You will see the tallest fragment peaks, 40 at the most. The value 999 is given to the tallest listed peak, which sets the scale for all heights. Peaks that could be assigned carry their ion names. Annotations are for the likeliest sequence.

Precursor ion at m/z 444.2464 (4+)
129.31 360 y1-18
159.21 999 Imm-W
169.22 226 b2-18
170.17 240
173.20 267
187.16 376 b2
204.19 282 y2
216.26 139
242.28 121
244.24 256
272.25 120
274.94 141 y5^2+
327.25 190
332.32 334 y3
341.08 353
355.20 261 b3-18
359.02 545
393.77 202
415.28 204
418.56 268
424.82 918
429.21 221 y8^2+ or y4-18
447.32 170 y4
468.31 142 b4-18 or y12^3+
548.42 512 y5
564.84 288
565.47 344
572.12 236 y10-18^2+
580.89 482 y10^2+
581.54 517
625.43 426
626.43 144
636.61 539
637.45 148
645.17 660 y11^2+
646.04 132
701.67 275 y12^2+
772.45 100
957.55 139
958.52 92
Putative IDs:
#1 EGWLQFRPLVTDKGK - secure, 99%
Theoretical neutral mass: 1772.9574 Da; Intensity explained: 46%; Backbone bonds with an ion: 8 of 14; Protein match: Rho GTPase-activating protein 21 (Arhgap21, Q6DFV3); Protein positions: 929-943; Neutral mass: 1772.956 Da

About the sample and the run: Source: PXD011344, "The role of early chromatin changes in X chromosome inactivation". Species of origin: Mus musculus. The sample: strain: TX1072 female embryonic stem cell line or derived clone; material: embryonic stem cell nuclear extract; extract: anti-FLAG immunoprecipitation, on-bead digest. enzyme=trypsin. Mass spectrometer: Orbitrap Fusion. Fragmentation method: HCD. Fragment m/z values are accurate only to about 0.5.